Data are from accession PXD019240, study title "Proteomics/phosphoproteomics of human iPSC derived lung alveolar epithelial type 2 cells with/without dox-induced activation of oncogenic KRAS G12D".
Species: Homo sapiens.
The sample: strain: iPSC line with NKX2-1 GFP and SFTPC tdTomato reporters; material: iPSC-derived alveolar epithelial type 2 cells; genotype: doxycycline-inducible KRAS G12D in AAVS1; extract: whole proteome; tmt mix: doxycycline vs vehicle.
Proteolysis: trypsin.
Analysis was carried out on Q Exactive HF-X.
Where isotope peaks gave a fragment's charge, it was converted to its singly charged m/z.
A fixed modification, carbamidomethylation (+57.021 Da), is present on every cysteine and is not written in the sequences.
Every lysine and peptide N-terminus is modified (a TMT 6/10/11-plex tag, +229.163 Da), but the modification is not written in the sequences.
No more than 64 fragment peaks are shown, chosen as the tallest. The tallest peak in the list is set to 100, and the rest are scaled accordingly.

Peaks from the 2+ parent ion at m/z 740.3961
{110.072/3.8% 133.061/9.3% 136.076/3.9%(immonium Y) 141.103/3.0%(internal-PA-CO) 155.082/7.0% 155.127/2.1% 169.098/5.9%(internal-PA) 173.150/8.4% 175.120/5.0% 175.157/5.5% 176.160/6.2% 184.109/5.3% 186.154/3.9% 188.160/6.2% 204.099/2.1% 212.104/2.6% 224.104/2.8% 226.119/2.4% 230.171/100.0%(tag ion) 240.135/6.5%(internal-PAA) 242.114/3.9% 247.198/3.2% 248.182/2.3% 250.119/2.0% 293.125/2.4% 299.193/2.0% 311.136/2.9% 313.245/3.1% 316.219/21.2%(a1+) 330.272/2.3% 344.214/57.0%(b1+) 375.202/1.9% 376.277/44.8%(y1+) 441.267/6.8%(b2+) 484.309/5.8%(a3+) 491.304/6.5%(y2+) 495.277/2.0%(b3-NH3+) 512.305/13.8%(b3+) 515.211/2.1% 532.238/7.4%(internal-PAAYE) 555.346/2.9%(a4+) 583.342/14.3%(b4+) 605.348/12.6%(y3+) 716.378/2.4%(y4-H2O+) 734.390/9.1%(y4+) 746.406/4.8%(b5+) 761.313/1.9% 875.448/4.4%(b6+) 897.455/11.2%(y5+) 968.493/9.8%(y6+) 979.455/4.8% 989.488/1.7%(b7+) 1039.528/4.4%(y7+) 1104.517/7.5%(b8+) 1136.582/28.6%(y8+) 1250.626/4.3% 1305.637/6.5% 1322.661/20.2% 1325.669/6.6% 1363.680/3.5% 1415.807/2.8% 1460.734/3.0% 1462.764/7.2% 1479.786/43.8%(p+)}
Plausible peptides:
* NPAAYENDK 99%
PTMs: only the fixed ones
Calculated monoisotopic mass: 1478.7771 Da
Intensity explained: 73%
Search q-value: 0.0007
Protein match: Cytochrome b-c1 complex subunit 8 (UQCRQ, O14949)
Organism: Homo sapiens
Order not fixed by the main ion series: none